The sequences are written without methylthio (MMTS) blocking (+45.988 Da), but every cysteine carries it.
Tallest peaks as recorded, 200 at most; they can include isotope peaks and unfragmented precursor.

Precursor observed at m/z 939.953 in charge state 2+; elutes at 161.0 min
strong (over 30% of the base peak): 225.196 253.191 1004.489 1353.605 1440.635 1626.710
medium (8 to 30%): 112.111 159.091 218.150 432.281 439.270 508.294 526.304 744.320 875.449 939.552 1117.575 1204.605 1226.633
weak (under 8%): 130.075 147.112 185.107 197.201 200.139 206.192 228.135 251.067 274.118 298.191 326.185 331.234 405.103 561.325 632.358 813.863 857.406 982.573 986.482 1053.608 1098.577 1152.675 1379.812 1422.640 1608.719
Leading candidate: (+26.02)-LLWSCSLEDQAETLAK, more likely than not
Neutral mass: 1877.891 Da
Annotated peaks: 147.112 = y1 | 218.150 = y2 | 331.234 = y3 | 432.281 = y4 | 561.325 = y5 | 632.358 = y6 | 875.449 = y8 | 1004.489 = y9 | 1117.575 = y10 | 1204.605 = y11 | 1353.605 = y12 | 1440.635 = y13 | 1626.710 = y14 | 813.863 = y14++ | 253.191 = b2 | 439.270 = b3 | 526.304 = b4 | 200.139 = y2-H2O | 986.482 = y9-H2O | 1422.640 = y13-H2O | 1608.719 = y14-H2O | 508.294 = b4-H2O | 744.320 = b6-H2O | 857.406 = b7-H2O | 112.111 = a1 | 225.196 = a2 | 274.118 = int(WS) | 159.091 = imm. W

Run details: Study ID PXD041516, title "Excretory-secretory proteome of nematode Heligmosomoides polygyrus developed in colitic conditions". The sample was taken from Heligmosomoides polygyrus bakeri. Recorded for this sample: material: excretory-secretory products; time: L4 stage (6 days post infection). Enzyme used for proteolysis: trypsin. Instrument | LTQ Orbitrap Elite.